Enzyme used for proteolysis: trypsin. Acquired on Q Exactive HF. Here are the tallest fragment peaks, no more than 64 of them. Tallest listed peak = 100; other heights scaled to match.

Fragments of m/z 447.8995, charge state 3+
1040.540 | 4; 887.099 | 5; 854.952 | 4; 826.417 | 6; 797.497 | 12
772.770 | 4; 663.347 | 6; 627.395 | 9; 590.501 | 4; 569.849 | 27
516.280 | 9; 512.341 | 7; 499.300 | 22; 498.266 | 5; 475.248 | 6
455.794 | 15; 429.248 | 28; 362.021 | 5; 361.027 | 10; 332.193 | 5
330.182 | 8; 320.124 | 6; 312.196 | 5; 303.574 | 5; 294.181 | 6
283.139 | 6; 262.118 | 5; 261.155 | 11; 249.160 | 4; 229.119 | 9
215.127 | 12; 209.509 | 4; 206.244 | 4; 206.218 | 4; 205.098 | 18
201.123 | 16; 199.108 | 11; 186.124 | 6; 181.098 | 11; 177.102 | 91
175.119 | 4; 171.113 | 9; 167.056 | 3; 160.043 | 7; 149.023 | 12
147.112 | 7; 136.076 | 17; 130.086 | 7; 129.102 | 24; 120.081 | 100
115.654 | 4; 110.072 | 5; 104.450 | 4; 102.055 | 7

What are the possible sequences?
GFPTIYFSPANK, confident, 99%

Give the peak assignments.
imm F: 120.081
a2: 177.102
y4: 429.248
y1-H2O: 129.102
b2: 205.098
imm Y: 136.076
y4^2: 215.127
y2: 261.155
int. PT: 199.108
int. PT-H2O: 181.098
int. PT-CO: 171.113
b5: 516.280
y1-NH3: 130.086
y1: 147.112
y6: 663.347
int. PAN: 283.139
b7: 826.417
b5-H2O: 498.266
y3: 332.193
y9: 1040.540
Likely also present: GFDILGIKPVQR [z=3] - y1 175.119, b3 320.124, y4 499.300, y5 627.395, y7 797.497